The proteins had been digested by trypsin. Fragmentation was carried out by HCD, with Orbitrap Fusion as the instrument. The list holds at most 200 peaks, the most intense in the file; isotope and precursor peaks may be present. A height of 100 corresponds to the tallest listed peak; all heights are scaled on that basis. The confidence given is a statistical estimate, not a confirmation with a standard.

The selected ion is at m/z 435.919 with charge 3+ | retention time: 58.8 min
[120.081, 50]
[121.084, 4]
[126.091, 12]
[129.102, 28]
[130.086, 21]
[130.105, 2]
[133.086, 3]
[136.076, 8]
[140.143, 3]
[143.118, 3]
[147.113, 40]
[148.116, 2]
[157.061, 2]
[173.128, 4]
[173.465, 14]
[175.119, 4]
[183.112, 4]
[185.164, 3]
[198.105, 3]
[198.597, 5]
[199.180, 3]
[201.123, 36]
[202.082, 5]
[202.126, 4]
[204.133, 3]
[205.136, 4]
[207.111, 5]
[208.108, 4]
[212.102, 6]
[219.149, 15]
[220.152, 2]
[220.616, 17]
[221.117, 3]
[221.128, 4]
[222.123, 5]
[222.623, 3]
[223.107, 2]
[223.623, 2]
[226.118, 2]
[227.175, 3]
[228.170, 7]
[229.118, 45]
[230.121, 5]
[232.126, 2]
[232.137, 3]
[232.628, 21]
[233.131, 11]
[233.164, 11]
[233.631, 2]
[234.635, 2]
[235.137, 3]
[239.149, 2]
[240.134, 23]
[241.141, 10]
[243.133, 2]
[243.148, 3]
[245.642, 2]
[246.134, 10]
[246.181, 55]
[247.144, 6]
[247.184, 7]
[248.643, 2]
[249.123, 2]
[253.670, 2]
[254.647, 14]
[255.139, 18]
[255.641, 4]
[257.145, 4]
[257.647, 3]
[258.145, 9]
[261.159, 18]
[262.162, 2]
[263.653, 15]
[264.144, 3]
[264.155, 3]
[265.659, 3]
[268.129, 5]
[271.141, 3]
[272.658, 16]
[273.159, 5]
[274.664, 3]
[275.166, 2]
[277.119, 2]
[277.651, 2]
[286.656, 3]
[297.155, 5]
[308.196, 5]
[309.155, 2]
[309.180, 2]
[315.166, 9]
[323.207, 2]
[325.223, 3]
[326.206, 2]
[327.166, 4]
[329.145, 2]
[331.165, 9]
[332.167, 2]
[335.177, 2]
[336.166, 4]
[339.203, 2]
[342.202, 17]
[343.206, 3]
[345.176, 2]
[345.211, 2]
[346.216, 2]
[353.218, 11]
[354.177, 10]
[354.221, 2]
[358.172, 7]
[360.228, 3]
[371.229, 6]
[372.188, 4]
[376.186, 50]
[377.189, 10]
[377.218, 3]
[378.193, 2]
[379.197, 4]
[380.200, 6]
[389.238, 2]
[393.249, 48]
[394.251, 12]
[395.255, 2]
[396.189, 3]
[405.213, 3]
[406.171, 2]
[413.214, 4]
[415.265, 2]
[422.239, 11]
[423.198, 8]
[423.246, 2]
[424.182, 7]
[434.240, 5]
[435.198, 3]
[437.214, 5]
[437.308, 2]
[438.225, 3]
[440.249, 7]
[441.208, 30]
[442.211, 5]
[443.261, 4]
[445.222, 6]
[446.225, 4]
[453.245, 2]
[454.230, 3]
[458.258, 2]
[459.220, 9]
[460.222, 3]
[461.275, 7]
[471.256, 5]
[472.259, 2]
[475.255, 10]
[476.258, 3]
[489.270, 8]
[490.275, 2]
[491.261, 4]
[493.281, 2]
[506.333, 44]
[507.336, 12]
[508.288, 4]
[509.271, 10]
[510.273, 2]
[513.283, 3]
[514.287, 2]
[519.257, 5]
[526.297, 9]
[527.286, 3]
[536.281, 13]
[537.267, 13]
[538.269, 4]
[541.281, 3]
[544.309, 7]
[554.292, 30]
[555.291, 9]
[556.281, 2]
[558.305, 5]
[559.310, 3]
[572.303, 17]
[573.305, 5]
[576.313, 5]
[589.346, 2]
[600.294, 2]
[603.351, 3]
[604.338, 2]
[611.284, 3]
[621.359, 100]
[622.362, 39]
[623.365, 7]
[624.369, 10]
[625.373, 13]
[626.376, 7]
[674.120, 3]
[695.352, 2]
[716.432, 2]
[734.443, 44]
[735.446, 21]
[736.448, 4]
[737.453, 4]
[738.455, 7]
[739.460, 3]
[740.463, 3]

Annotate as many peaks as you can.
621.359: y(5), 246.181: y(2), 120.081: immonium F, 376.186: DLF internal, 393.249: y(3), 229.118: ID internal, 734.443: y(6), 506.333: y(4), 147.113: y(1), 622.362: y(5) M+1, 201.123: SL internal, 441.208: b(4)-H2O, 554.292: b(5)-H2O, 129.102: y(1)-H2O, 240.134: b(2)-H2O, 735.446: y(6) M+1, 130.086: y(1)-NH3, 261.159: LF internal, 342.202: LID internal, 572.303: b(5), 219.149: FV-CO internal, 507.336: y(4) M+1, 394.251: y(3) M+1, 233.164: LF-CO internal, 377.189: DLF internal M+1, 354.177: b(3)-H2O, 475.255: DLFV internal, 315.166: NSL internal, 555.291: b(5)-H2O M+1, 459.220: b(4), 258.145: b(2), 489.270: IDLF internal, 247.184: y(2) M+1, 228.170: y(2)-H2O, 544.309: a(5), 623.365: y(5) M+2, 247.144: FV internal, 297.155: NSL-H2O internal, 230.121: ID internal M+1, 573.305: b(5) M+1, 202.082: NS internal, 442.211: b(4)-H2O M+1, 736.448: y(6) M+2, 173.128: SL-CO internal, 372.188: b(3), 443.261: KNSL internal, 121.084: immonium F M+1, 183.112: SL-H2O internal, 202.126: SL internal M+1, 343.206: LID internal M+1, 199.180: LI-CO internal, 360.228: LFV internal, 476.258: DLFV internal M+1, 286.656: b(5)^2, 460.222: b(4) M+1, 227.175: LI internal, 603.351: y(5)-H2O, 716.432: y(6)-H2O, 220.152: FV-CO internal M+1, 130.105: y(1)-H2O M+1, 490.275: IDLF internal M+1, 148.116: y(1) M+1, 415.265: y(7)-H2O^2, 277.651: b(5)-H2O^2, 395.255: y(3) M+2, 253.670: y(4)^2, 604.338: y(5)-NH3, 262.162: LF internal M+1, 378.193: DLF internal M+2

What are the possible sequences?
EKNSLIDLFVK
Confidence: 0.99